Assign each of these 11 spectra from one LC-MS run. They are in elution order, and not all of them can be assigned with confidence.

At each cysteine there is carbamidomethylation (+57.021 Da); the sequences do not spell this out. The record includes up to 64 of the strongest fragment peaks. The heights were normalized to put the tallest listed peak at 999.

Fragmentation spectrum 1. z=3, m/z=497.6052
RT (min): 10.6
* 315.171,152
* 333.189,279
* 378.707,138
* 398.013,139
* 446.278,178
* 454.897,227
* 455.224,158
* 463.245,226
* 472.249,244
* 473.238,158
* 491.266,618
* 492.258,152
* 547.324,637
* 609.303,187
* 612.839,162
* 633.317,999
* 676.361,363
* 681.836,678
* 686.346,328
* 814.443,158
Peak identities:
mz,ion
333.19,y3
446.28,y4
547.32,y5
676.36,y6
686.35,b6
814.44,b7
472.25,b8++
463.25,b8-H2O++
315.17,a3
491.27,prec-H2O+++
Call: EGRLTEKETLASR as its M+1 isotope, probability 90%
Source protein: Polyribonucleotide nucleotidyltransferase (pnp, Q1DAM1)
Species: Myxococcus xanthus
Order taken from the database: E1-E6, A11-R13

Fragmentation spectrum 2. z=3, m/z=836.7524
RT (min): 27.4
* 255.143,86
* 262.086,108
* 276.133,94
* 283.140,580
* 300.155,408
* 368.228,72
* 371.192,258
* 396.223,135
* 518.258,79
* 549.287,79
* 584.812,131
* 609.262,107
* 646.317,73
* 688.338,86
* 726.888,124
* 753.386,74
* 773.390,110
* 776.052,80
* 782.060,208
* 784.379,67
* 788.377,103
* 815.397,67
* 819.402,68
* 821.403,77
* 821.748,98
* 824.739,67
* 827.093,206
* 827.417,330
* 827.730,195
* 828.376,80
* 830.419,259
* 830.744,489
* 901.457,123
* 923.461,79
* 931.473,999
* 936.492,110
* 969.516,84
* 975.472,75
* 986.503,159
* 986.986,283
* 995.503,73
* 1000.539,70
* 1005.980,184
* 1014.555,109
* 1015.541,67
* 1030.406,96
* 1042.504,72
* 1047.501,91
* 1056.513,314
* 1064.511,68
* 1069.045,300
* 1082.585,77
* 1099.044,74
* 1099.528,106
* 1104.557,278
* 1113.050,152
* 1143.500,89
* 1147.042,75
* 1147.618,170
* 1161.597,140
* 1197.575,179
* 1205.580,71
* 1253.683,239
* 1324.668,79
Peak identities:
mz,ion
1253.68,y12
931.47,y18++
995.50,y19++
1069.05,y20++
1104.56,y21++
300.16,b3
371.19,b4
518.26,b5
646.32,b6
255.14,y2-NH3
986.50,y19-H2O++
986.99,y19-NH3++
830.42,prec-H2O+++
830.74,prec-NH3+++
283.14,int QPG
609.26,int PGETSH
Call: DALAFQPGETSHPLAETLTQGAPR as its M+1 isotope, probability 60%

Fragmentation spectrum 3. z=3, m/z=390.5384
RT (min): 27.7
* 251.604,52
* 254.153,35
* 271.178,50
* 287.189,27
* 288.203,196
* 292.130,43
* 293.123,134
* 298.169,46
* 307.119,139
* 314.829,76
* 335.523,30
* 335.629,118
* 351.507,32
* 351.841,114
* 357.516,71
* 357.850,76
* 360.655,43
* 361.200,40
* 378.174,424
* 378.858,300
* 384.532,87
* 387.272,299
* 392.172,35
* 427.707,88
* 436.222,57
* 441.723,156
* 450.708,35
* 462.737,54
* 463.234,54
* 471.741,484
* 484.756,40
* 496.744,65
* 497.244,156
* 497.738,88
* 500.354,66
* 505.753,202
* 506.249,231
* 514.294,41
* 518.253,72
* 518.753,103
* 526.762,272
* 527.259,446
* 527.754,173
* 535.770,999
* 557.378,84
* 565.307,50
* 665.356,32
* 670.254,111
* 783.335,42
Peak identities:
mz,ion
288.20,y2
387.27,y3
500.35,y4
557.38,y5
436.22,y7++
471.74,y8++
314.83,y8+++
535.77,y9++
357.52,y9+++
670.25,b6
783.34,b7
427.71,y7-NH3++
462.74,y8-H2O++
526.76,y9-H2O++
527.26,y9-NH3++
271.18,a3
384.53,prec-H2O+++
357.85,y9+++ 13C
Call: VQAFEGIVIR and a calcium ion in place of two protons (+37.947 Da), position not fixed by the fragments, probability 90%
Source protein: Large ribosomal subunit protein bL19 (rplS, Q1D6I1)
Species: Myxococcus xanthus

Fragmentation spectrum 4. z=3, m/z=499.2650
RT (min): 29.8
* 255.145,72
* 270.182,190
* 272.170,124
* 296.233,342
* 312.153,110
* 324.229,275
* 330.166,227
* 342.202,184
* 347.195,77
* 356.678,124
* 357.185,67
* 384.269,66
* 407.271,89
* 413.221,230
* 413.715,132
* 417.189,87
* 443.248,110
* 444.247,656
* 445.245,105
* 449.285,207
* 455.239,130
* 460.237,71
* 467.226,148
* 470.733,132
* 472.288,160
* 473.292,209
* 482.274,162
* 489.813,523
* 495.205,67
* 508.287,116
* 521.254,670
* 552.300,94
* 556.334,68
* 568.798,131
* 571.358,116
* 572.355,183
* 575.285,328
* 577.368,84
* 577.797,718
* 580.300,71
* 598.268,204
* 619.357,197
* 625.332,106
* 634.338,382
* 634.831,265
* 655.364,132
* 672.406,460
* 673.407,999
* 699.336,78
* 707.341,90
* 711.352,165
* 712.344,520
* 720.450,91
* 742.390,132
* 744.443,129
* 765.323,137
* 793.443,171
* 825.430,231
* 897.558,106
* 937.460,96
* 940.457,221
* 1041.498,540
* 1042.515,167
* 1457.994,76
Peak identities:
mz,ion
347.20,y3
444.25,y4
575.29,y5
712.34,y6
356.68,y6++
825.43,y7
413.22,y7++
940.46,y8
470.73,y8++
1041.50,y9
521.25,y9++
577.80,y10++
634.34,y11++
342.20,b3
556.33,b5
330.17,y3-NH3
568.80,y10-H2O++
625.33,y11-H2O++
443.25,int ILTD
467.23,int TDIH
495.21,int HMPE
Call: DLILTDIHMPEAK, probability 99%
Error: -1.4 ppm
Source protein: Response regulator (MXAN_5688, Q1D0J7)
Species: Myxococcus xanthus
Order taken from the database: D1-L2, E11-K13

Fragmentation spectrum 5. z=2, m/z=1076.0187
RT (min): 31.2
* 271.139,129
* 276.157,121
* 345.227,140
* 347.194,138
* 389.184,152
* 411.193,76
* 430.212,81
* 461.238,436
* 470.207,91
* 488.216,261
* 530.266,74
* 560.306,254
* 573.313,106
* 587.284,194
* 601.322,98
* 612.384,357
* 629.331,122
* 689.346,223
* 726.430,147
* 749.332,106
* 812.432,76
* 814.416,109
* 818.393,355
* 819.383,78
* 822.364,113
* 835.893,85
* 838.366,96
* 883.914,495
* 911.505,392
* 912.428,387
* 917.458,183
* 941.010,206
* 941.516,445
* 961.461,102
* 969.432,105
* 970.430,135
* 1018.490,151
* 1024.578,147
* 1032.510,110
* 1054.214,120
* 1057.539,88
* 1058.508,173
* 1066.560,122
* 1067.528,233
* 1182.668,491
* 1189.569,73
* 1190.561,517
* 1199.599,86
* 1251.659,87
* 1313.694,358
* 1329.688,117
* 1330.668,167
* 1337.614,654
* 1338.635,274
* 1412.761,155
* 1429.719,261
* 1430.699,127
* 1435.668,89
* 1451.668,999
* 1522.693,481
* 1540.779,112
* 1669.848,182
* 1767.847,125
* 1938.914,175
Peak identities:
mz,ion
276.16,y2
347.19,y3
461.24,y4
560.31,y5
689.35,y6
818.39,y7
917.46,y8
1018.49,y9
1190.56,y11
1337.61,y12
1451.67,y13
1522.69,y14
883.91,y16++
912.43,y17++
629.33,b6
814.42,b8
1058.51,b10-H2O
430.21,int PFAN
Call: VIDGPFANFN[Deamidated]GTVEEVNAEK, probability 85%
Error: +2.8 ppm
Source protein: Transcription termination/antitermination protein NusG (nusG, Q1D7U8)
Species: Myxococcus xanthus
Order taken from the database: V1-D3, P5-F6, N10-G11, E19-K20

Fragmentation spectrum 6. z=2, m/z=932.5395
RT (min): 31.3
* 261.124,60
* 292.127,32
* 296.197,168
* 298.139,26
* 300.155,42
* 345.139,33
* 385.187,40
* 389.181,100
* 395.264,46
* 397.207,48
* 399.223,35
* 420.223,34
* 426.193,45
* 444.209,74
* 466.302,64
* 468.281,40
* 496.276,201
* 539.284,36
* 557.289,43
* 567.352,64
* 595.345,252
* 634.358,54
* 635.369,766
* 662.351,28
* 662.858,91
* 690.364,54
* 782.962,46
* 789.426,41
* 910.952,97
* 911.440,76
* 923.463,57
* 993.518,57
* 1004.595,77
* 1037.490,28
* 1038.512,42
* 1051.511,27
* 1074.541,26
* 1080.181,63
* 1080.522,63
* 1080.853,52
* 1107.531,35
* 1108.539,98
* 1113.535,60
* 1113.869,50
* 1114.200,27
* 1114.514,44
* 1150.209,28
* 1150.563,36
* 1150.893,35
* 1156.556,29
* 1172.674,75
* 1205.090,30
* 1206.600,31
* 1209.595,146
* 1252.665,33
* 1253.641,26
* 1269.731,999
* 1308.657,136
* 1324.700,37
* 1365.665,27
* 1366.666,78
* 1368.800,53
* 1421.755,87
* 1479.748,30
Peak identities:
mz,ion
1004.60,y10
1172.67,y12
1269.73,y13
635.37,y13++
1368.80,y14
782.96,y16++
300.16,b3
397.21,b4
496.28,b5
595.35,b6
468.28,a5
567.35,a6
296.20,int PVV
298.14,int AEP
Call: VAEPVVPPAPSAIPPGLRP, probability 90%
Error: +1.4 ppm
Source protein: FHA domain protein (MXAN_3203, Q1D7G9)
Species: Myxococcus xanthus
Order taken from the database: V1-E3, P8-A9, P10-P19

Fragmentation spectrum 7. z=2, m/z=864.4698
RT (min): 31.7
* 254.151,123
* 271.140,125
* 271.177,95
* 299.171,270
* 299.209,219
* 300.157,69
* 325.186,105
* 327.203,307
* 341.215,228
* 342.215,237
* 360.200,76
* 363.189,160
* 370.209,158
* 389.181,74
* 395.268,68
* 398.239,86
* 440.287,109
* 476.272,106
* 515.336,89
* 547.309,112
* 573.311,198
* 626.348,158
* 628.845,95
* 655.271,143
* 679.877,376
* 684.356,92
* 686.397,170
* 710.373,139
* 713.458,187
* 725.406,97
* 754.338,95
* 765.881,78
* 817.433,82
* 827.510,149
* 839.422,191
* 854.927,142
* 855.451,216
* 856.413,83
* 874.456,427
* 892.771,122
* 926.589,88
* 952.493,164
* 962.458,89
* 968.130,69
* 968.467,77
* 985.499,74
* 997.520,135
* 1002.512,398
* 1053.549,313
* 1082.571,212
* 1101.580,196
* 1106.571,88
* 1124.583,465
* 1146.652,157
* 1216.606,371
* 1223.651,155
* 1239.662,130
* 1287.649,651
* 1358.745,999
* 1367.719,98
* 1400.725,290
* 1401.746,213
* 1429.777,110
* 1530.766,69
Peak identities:
mz,ion
360.20,y3
573.31,y5
686.40,y6
817.43,y7
874.46,y8
1002.51,y9
1101.58,y10
1216.61,y11
1287.65,y12
1400.73,y13
327.20,b4
440.29,b5
626.35,b7
725.41,b8
1367.72,b14
985.50,y9-NH3
299.21,a4
855.45,prec-NH3++
300.16,int IAD
341.22,int GAVI
Call: VGAVIADVQGMINVNAR as its M+1 isotope, probability 99%
Source protein: Diguanylate cyclase (MXAN_5347, Q1D1H6)
Species: Myxococcus xanthus
Order taken from the database: V1-V4, N13-V14, N15-R17

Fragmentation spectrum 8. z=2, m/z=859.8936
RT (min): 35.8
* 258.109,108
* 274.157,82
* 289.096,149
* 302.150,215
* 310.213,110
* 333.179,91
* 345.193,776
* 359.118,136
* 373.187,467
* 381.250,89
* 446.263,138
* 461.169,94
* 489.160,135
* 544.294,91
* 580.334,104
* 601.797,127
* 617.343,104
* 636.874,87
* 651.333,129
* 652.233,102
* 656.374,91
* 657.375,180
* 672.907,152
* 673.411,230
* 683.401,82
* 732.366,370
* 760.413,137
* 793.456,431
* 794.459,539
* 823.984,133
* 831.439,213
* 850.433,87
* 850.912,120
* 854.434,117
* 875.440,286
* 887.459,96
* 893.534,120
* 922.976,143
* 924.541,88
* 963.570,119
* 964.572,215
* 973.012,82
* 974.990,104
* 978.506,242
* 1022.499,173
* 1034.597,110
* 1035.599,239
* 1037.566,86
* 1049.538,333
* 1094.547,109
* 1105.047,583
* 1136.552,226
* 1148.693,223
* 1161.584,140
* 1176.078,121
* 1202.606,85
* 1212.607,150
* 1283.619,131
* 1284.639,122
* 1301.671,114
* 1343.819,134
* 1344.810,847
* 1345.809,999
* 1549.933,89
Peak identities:
mz,ion
760.41,y7
875.44,y8
1022.50,y9
1136.55,y10
1283.62,y11
289.10,b3
Call: AGCFFNFN[Deamidated]GTAGIWR, probability 90%
Error: +3.2 ppm
Source protein: Glycosyl transferase, group 2 (MXAN_5740, Q1D0E6)
Species: Myxococcus xanthus
Order taken from the database: A1-C3, G9-R15

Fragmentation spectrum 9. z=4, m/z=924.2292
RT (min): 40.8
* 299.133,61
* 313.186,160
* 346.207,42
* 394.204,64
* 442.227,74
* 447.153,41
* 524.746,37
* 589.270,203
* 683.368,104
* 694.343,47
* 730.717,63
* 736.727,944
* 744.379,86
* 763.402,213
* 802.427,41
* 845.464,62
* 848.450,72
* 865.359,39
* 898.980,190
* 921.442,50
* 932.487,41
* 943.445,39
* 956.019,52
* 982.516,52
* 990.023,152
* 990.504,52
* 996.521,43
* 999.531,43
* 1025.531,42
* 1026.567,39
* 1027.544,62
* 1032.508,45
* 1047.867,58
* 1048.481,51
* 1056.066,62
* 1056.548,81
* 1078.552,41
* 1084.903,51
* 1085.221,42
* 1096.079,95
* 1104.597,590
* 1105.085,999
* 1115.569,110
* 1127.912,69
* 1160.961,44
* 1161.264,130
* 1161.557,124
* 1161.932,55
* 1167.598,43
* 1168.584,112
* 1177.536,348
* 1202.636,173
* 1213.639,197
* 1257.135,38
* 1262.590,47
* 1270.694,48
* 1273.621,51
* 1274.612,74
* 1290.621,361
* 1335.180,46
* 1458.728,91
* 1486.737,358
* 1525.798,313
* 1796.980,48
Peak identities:
mz,ion
346.21,y3
845.46,y8
982.52,y9
1168.58,y11
1525.80,y14
763.40,y14++
848.45,y16++
1796.98,y17
898.98,y17++
1027.54,y20++
1056.07,y21++
1104.60,y22++
736.73,y22+++
1202.64,y24++
1084.90,y31+++
1127.91,y32+++
313.19,b3
442.23,b4
1048.48,b9
1177.54,b10
1290.62,b11
1486.74,b13
990.02,y19-H2O++
1096.08,y22-NH3++
299.13,int PGGS
Call: NVVEIDDLQEIPVPGGSITGLPFLGEHSDLAIQAK plus a sodium ion in place of a proton (+21.982 Da), site not determined, probability 40%

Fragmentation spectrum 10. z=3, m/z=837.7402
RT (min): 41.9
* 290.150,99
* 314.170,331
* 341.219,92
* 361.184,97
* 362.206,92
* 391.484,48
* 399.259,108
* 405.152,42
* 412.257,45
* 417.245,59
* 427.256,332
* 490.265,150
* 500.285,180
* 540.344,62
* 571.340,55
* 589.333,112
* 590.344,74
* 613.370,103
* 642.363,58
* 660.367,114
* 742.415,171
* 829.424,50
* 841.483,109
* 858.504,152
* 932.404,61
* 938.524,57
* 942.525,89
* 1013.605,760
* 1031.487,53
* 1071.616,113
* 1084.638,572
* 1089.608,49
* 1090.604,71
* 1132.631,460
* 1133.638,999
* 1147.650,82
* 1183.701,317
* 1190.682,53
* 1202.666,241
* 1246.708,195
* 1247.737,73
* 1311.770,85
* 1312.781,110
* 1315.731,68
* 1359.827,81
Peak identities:
mz,ion
290.15,y2
500.29,y4
613.37,y5
742.42,y6
841.48,y7
942.53,y8
1089.61,y9
932.40,b8
1031.49,b9
1090.60,y9 13C
Call: EEYQGPVEVAFDGFTVELPLRD as its M+1 isotope, probability 90%
Source protein: Ribonuclease Z (rnz, Q1DEJ2)
Species: Myxococcus xanthus
Order taken from the database: E1-E8, A10-G13, P19-L20, R21-D22

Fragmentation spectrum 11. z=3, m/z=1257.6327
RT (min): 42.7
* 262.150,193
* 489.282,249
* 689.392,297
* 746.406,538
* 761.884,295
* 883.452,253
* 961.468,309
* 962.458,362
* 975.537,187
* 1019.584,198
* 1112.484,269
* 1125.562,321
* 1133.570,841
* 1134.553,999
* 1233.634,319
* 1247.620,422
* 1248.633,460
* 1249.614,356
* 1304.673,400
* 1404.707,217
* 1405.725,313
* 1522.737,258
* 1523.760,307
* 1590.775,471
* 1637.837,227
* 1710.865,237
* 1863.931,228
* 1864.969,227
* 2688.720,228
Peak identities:
mz,ion
262.15,y2
489.28,y4
689.39,y6
746.41,y7
1133.57,y10
1404.71,y13
1590.78,y15
1522.74,b14
761.88,b14++
1863.93,b17
Call: AGNVIHLSNLCTEILEVTSQGETAVCNLGSLNLSR as its M+1 isotope, probability 80%; or AGNVIHLSNLCTEILEVTSQGETAVCN[Deamidated]LGSLNLSR, probability 5%
A deamidated peptide is hard to tell from a heavier isotope of the unmodified one.
Source protein: Ribonucleoside-diphosphate reductase (MXAN_5057, Q1D2B1)
Species: Myxococcus xanthus

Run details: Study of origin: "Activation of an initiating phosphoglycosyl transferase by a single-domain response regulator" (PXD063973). Origin (species): Myxococcus xanthus DK 1622. The sample: strain: DK1622 background; material: cells. Digestion: trypsin. Data were collected with HCD fragmentation on Orbitrap Exploris 480.